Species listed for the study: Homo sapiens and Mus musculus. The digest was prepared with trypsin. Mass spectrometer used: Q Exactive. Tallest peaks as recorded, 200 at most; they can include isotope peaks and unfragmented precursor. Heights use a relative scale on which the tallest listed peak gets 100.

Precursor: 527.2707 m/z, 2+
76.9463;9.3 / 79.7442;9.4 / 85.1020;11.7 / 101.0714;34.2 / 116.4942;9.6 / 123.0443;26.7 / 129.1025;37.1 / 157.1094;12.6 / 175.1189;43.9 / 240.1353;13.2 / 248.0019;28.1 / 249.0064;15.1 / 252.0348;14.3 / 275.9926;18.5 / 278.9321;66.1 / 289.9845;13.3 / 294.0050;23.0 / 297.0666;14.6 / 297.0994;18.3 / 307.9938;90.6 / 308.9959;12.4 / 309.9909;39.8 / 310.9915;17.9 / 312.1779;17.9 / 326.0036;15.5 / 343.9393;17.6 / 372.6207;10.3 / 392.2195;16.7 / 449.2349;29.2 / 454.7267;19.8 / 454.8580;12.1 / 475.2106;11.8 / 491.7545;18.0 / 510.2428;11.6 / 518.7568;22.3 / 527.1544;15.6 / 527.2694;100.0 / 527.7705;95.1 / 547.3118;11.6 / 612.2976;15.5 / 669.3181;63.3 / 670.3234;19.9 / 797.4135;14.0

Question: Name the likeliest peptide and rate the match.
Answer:
1. AGQKGYHHR, very strong, 99%

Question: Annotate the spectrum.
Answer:
- a2, 101.0714
- y1-H2O, 157.1094
- y1, 175.1189
- y2, 312.1779
- y3, 449.2349
- y7-NH3^2+, 454.7267
- y8^2+, 491.7545
- p-NH3^2+, 518.7568
- p^2+, 527.2694
- p^2+ M+1, 527.7705
- y4, 612.2976
- y5, 669.3181
- y5 M+1, 670.3234
- y6, 797.4135